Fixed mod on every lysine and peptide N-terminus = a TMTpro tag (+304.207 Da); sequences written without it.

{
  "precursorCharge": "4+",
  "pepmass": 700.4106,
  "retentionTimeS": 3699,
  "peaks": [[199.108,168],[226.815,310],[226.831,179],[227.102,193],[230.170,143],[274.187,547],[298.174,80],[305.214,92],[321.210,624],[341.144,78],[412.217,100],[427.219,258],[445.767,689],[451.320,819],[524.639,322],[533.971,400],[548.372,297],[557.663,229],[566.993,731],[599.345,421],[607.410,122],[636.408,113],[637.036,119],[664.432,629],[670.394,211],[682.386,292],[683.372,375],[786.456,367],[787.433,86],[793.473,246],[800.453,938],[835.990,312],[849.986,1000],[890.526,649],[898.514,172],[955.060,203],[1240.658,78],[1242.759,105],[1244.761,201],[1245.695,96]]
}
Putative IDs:
1. RTDKETPYVPIPEGGVK [99%]
Molecular formula: C108[13C]21H211N25[15N]6O36; Matched intensity: 61%; Backbone bonds with an ion: 9 of 16; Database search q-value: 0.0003
Ions assigned:
199.108: TP internal
227.102: PE internal
305.214: whole tag
341.144: PEGG internal
445.767: y6++
451.320: y1
533.971: b8+++
566.993: b9+++
599.345: b10+++
607.410: y3
637.036: b11+++
664.432: y4
670.394: b6++
793.473: y5
800.453: b8++
849.986: b9++
890.526: y6
898.514: b10++
955.060: b11++

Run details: The proteins had been digested by trypsin. Instrument for these spectra: Orbitrap Fusion Lumos.